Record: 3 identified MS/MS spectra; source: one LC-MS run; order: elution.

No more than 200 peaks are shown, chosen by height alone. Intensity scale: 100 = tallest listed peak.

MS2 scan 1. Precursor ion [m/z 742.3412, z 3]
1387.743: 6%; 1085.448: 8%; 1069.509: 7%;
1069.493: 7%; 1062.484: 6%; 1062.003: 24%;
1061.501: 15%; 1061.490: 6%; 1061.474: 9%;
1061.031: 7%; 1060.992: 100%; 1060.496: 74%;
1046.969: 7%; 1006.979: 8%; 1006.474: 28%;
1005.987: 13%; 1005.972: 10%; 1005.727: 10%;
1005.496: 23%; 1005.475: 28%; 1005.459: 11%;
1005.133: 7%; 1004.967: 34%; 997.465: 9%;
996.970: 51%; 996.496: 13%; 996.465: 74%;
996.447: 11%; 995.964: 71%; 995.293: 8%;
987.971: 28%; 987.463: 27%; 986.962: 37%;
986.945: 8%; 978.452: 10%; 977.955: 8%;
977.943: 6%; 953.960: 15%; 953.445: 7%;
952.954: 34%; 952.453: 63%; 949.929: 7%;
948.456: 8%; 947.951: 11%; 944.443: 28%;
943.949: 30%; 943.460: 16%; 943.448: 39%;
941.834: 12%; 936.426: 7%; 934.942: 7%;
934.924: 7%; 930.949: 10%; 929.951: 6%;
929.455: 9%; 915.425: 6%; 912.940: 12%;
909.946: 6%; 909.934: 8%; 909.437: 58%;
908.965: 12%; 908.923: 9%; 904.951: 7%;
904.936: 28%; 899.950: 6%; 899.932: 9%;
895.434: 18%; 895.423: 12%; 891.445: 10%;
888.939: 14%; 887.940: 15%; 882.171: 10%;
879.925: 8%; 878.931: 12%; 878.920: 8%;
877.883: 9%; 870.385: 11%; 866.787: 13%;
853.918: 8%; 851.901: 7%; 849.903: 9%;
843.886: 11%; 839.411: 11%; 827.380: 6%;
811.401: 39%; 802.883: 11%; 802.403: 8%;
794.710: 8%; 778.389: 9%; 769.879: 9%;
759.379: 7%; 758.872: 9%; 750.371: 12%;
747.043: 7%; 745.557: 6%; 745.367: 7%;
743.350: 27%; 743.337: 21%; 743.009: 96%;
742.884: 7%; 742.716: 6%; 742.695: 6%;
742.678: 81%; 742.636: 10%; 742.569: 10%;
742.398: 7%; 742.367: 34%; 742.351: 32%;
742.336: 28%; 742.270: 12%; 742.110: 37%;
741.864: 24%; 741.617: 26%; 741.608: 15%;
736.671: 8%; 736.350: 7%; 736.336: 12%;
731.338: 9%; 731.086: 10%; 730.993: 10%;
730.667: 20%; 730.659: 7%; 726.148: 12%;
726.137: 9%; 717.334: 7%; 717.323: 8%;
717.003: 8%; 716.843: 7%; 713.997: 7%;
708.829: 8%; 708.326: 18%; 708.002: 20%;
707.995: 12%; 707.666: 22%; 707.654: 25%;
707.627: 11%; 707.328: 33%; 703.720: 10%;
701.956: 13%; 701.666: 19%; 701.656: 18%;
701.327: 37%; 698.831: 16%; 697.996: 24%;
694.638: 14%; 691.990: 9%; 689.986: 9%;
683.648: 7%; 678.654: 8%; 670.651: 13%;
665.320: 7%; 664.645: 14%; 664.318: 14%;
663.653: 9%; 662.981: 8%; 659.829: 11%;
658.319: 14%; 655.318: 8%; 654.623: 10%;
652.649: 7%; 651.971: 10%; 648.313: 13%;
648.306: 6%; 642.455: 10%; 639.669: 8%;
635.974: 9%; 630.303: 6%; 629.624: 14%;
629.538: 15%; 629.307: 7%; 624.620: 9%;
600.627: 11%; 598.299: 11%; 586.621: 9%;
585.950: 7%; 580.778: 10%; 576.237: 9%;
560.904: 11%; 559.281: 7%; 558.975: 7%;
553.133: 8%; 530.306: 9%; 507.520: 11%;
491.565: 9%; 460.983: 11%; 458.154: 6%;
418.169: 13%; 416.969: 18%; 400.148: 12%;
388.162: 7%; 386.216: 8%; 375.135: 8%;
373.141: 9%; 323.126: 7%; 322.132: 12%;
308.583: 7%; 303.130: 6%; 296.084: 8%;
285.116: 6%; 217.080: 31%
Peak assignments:
m/z 811.401: y15^2
m/z 947.951: y17^2 +SW
m/z 1004.967: y18^2 +N
m/z 1069.493: y19^2 +E
m/z 217.080: b2 +SE
m/z 648.313: b11^2
m/z 716.843: b12^2 +H
m/z 908.923: b16^2
m/z 952.453: b17^2 +S
m/z 995.964: b18^2 +S
m/z 1060.496: b19^2 +E
m/z 758.872: y14-H2O^2
m/z 802.403: y15-H2O^2
m/z 802.883: y15-NH3^2
m/z 895.434: y16-H2O^2
m/z 996.447: y18-NH3^2
m/z 400.148: b4-H2O
m/z 843.886: b15-NH3^2
m/z 899.932: b16-H2O^2
m/z 943.448: b17-H2O^2
m/z 986.962: b18-H2O^2
m/z 303.130: a3
m/z 736.336: p-H2O^3
m/z 388.162: internal NSW
m/z 736.671: p-H2O^3 isotope
m/z 759.379: y14-H2O^2 isotope
m/z 943.949: b17-H2O^2 isotope
m/z 944.443: b17-H2O^2 2nd isotope
m/z 948.456: y17^2 isotope
m/z 952.954: b17^2 isotope
m/z 987.463: b18-H2O^2 isotope
m/z 987.971: b18-H2O^2 2nd isotope
m/z 996.465: b18^2 isotope
m/z 996.970: b18^2 2nd isotope
m/z 997.465: b18^2 3rd isotope
m/z 1005.475: y18^2 isotope
m/z 1005.972: y18^2 2nd isotope
m/z 1060.992: b19^2 isotope
m/z 1061.490: b19^2 2nd isotope
Top candidate: SENSWSNFKSKHPSSISSES (highly likely)

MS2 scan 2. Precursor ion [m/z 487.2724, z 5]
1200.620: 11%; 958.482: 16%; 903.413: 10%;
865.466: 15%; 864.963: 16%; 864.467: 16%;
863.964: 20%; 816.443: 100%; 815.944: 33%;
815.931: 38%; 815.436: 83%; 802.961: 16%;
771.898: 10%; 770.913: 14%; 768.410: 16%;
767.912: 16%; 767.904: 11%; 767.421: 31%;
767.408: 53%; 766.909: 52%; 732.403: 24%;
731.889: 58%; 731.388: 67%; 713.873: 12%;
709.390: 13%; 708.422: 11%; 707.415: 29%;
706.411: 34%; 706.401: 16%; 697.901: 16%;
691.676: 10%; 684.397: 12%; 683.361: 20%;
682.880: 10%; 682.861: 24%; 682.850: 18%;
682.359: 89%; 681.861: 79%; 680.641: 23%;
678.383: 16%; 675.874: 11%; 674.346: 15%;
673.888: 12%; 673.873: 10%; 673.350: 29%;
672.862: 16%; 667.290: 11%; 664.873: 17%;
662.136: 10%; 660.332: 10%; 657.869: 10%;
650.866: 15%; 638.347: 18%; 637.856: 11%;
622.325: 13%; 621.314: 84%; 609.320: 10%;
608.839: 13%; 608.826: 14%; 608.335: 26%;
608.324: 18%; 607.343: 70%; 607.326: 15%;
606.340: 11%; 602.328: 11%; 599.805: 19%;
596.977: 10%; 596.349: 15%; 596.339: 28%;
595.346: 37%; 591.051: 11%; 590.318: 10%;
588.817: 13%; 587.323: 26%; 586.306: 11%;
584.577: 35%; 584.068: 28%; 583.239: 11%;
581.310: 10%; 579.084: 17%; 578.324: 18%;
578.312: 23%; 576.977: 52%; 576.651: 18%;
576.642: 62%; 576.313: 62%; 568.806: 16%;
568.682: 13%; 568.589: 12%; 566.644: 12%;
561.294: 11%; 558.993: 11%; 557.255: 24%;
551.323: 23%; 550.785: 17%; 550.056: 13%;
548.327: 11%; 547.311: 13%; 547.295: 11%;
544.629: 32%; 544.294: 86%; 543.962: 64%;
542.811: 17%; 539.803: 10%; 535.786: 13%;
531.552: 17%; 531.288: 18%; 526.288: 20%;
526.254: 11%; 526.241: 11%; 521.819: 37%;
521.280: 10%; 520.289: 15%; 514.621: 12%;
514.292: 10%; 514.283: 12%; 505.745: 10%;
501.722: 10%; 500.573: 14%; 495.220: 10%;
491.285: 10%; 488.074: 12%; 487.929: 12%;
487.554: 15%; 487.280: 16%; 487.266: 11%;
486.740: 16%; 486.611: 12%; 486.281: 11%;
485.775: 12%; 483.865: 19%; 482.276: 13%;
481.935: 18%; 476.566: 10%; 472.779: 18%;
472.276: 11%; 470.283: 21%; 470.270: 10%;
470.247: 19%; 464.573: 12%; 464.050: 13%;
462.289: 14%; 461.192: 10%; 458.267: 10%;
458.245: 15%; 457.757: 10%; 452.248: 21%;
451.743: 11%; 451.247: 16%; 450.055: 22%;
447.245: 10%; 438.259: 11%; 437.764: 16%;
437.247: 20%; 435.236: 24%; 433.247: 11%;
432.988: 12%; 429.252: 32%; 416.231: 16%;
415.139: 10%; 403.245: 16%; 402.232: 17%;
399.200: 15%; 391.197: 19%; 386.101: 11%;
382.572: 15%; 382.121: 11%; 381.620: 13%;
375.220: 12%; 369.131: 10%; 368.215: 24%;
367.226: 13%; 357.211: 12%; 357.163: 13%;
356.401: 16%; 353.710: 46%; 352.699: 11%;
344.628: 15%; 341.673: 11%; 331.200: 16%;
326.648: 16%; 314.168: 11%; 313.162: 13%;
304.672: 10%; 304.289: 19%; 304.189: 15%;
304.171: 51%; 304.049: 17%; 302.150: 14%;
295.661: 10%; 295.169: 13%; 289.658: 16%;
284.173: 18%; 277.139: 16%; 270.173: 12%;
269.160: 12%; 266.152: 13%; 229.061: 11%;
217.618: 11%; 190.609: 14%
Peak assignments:
m/z 302.150: y2 +PW
m/z 458.245: y3 +R
m/z 621.314: y4 +Y
m/z 958.482: y7 +ISH
m/z 608.324: y9^2 +TR
m/z 681.861: y10^2 +F
m/z 731.388: y11^2 +V
m/z 766.909: y12^2 +A
m/z 815.436: y13^2 +P
m/z 543.962: y13^3
m/z 863.964: y14^2 +P
m/z 576.313: y14^3
m/z 578.312: b5
m/z 289.658: b5^2
m/z 706.411: b6 +K
m/z 353.710: b6^2
m/z 402.232: b7^2 +P
m/z 558.993: b15^3
m/z 599.805: y9-NH3^2
m/z 672.862: y10-H2O^2
m/z 673.350: y10-NH3^2
m/z 375.220: b3-H2O
m/z 561.294: b5-NH3
m/z 650.866: b12-H2O^2
m/z 483.865: p-NH3^5
m/z 487.266: p^5
m/z 608.839: p^4
m/z 266.152: internal PPA
m/z 470.283: internal RNAK
m/z 544.294: y13^3 isotope
m/z 544.629: y13^3 2nd isotope
m/z 576.642: y14^3 isotope
m/z 576.651: y14^3 isotope
m/z 576.977: y14^3 2nd isotope
m/z 608.826: y9^2 isotope
m/z 682.359: y10^2 isotope
m/z 682.861: y10^2 2nd isotope
m/z 683.361: y10^2 3rd isotope
m/z 707.415: b6 isotope
m/z 708.422: b6 2nd isotope
m/z 731.889: y11^2 isotope
m/z 767.408: y12^2 isotope
m/z 767.904: y12^2 2nd isotope
m/z 767.912: y12^2 2nd isotope
m/z 768.410: y12^2 3rd isotope
m/z 815.931: y13^2 isotope
m/z 815.944: y13^2 isotope
m/z 864.467: y14^2 isotope
m/z 864.963: y14^2 2nd isotope
m/z 865.466: y14^2 3rd isotope
Top candidate: VHRNAKPPAVFTRISHYRPW (almost certain)

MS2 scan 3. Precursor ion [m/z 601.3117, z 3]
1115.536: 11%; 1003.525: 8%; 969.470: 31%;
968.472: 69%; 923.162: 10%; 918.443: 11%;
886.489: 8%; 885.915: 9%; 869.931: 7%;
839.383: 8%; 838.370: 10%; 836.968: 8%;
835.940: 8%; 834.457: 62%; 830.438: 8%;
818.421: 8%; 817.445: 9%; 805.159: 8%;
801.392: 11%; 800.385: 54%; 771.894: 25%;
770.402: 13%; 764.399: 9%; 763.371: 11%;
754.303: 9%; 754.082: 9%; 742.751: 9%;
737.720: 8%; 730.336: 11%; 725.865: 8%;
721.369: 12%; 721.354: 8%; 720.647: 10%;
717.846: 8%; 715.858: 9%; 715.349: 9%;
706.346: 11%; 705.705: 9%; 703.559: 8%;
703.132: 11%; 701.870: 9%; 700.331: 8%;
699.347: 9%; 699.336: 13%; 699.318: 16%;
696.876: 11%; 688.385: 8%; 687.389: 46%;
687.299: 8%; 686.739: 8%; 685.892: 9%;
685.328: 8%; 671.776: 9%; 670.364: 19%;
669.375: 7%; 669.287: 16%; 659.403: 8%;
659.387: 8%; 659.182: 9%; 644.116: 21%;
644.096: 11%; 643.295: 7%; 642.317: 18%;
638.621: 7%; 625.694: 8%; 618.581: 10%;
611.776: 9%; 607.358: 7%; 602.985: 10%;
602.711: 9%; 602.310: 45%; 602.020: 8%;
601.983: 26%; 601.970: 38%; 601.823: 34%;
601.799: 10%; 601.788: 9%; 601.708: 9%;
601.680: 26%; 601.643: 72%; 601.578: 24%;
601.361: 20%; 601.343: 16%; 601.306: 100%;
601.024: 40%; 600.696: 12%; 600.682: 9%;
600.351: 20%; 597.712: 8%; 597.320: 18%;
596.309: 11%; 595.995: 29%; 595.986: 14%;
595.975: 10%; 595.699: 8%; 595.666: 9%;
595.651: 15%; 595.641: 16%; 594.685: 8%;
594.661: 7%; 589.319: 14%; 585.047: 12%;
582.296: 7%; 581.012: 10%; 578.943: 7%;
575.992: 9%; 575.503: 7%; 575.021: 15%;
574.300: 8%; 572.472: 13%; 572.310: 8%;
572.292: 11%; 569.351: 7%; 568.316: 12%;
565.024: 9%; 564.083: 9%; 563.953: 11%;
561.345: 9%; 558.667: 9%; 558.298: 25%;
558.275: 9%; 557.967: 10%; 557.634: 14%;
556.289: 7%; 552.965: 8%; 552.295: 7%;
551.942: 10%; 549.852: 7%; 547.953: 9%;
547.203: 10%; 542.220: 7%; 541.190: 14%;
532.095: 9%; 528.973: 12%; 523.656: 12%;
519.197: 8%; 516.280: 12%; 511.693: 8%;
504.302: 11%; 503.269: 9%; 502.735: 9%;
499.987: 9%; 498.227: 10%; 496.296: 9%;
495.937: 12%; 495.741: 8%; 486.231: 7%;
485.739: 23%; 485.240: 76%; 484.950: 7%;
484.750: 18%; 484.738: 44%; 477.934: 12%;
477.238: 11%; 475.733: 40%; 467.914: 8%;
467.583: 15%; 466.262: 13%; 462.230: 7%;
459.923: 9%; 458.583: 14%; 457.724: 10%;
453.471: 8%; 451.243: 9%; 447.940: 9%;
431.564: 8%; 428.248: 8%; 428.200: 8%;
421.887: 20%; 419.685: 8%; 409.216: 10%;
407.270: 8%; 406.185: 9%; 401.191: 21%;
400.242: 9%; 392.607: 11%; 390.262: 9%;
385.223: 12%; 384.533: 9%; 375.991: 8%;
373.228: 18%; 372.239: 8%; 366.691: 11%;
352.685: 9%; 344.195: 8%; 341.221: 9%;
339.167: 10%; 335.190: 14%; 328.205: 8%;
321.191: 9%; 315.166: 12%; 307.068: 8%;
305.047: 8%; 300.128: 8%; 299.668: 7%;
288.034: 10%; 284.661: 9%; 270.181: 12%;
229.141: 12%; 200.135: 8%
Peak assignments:
m/z 574.300: y5
m/z 687.389: y6 +I
m/z 834.457: y7 +F
m/z 385.223: b3 +VRE
m/z 968.472: b8
m/z 484.738: b8^2
m/z 1115.536: b9 +F
m/z 558.275: b9^2
m/z 800.385: b13^2
m/z 556.289: y5-H2O
m/z 669.375: y6-H2O
m/z 685.328: b6-H2O
m/z 475.733: b8-H2O^2
m/z 595.641: p-NH3^3
m/z 300.128: internal NGQ
m/z 969.470: b8 isotope
Top candidate: VREFNGQHFILEEAI (highly likely)

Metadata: The sample originates from Mus musculus. Sample conditions: material: muscle; extract: endogenous peptide extract. The peptides went into the measurement without being digested by a protease. Run on timsTOF HT.